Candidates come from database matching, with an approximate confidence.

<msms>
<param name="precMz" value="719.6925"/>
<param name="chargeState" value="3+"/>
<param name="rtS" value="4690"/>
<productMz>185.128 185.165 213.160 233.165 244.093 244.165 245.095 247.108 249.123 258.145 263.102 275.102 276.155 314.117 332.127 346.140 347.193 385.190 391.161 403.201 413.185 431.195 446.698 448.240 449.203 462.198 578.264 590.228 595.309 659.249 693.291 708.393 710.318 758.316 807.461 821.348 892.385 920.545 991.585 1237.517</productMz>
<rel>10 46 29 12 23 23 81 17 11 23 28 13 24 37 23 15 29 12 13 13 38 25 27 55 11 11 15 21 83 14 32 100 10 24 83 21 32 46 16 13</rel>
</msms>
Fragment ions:
| m/z | ion |
|---|---|
| 185.128 | int AL |
| 185.165 | int LV-CO |
| 213.160 | int LV |
| 244.093 | int DQ |
| 245.095 | int PM(+15.99) |
| 247.108 | a2 |
| 249.123 | int FT |
| 258.145 | y2-H2O |
| 263.102 | int FD |
| 275.102 | b2 |
| 276.155 | y2 |
| 314.117 | int PM(+15.99)S-H2O |
| 332.127 | int PM(+15.99)S |
| 346.140 | b3 |
| 347.193 | y3 |
| 391.161 | int FDQ |
| 431.195 | int PM(+15.99)SV |
| 448.240 | y4 |
| 449.203 | int SVFD |
| 462.198 | int FDQA |
| 578.264 | int PM(+15.99)SVF |
| 590.228 | b5 |
| 595.309 | y5 |
| 659.249 | b6-H2O |
| 693.291 | int PM(+15.99)SVFD |
| 708.393 | y6 |
| 758.316 | b7-H2O |
| 807.461 | y7 |
| 920.545 | y8 |
| 991.585 | y9 |
| 1237.517 | b11 |
ID: (-17.03)-QYAPM(+15.99)SVFDQALVIFTAEK
Confidence in the match: very high
Also possible: -
PTMs: cyclisation to pyroglutamate on the N-terminus and oxidation on M5
Monoisotopic mass: 2156.0500 Da
Precursor mass error: +2.6 ppm
Protein's organism: Aliivibrio salmonicida
Observed mass: 2156.056 Da
Order not fixed by the main ion series: Q1-Y2, P4-M5, S6-Q10, E18-K19

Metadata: The sample was sourced from Aliivibrio salmonicida LFI1238. Conditions of this sample: strain: LFI1238; medium: minimal medium with 1% beta-chitin as sole carbon source; time: mid-exponential phase. Enzyme used for proteolysis: trypsin. Instrument: Q Exactive; fragmentation: HCD.